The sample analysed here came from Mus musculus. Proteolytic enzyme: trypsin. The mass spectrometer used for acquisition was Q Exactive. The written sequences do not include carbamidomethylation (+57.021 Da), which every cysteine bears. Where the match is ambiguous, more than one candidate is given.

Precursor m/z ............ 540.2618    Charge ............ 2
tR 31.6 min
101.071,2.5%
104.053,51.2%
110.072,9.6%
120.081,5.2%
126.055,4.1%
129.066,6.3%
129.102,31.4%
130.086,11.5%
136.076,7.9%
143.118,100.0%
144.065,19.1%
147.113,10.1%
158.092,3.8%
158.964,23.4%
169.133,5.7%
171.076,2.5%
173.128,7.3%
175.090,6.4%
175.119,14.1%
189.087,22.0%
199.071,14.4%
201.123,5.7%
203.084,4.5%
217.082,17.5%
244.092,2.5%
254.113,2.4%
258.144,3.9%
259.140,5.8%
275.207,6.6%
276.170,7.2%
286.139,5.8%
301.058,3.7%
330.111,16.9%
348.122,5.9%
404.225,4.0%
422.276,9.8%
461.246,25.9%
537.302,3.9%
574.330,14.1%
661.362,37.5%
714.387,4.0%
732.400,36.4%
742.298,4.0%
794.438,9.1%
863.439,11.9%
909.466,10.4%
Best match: DTMASIGQTR (confident, 99%)
Elemental formula: C42H74N14O17S
Theoretical neutral mass: 1078.5077 Da
Precursor mass error: +1.2 ppm
Intensity explained: 52%
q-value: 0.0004
Precursor neutral mass: 1078.509 Da
Explained peaks: {"101.071": "immonium Q", "104.053": "immonium M", "158.092": "y1-NH3", "173.128": "internal SI-CO", "175.090": "internal MA-CO", "175.119": "y1", "189.087": "a2", "199.071": "b2-H2O", "201.123": "internal SI", "203.084": "internal MA", "217.082": "b2", "258.144": "internal SIG", "259.140": "y2-NH3", "276.170": "y2", "330.111": "b3-H2O", "348.122": "b3", "404.225": "y3", "461.246": "y4", "574.330": "y5", "661.362": "y6", "714.387": "y7-H2O", "732.400": "y7", "863.439": "y8"}